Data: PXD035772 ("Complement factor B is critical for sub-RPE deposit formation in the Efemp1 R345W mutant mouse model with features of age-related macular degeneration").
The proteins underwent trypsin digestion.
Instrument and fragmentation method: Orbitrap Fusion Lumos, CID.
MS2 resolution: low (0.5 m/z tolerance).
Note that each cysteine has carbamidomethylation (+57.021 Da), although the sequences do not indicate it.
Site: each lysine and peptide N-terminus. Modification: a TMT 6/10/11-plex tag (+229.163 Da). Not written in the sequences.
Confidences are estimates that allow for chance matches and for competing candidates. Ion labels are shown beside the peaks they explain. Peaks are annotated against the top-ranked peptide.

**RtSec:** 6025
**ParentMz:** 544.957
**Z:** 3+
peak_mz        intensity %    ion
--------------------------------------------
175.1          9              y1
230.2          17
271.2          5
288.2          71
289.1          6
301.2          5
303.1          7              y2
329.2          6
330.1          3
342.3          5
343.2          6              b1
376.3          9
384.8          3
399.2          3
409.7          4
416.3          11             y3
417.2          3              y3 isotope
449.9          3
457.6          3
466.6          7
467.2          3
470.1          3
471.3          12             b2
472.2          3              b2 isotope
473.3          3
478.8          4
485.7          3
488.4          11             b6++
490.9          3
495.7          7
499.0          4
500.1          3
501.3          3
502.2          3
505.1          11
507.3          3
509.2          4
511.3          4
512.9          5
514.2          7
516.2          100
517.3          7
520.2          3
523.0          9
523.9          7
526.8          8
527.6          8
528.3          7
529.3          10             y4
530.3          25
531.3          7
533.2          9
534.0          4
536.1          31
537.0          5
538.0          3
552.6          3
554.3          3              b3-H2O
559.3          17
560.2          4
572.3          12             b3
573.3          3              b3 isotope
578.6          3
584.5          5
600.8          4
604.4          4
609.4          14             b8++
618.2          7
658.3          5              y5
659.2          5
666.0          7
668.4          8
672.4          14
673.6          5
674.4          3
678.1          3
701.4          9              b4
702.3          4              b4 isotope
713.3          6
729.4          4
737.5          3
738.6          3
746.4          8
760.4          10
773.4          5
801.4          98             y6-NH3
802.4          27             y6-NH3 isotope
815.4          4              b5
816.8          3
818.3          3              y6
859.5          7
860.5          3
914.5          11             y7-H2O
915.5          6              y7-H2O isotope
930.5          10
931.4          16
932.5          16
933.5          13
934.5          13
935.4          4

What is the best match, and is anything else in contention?
LQTENCELLQR
Match confidence: very strong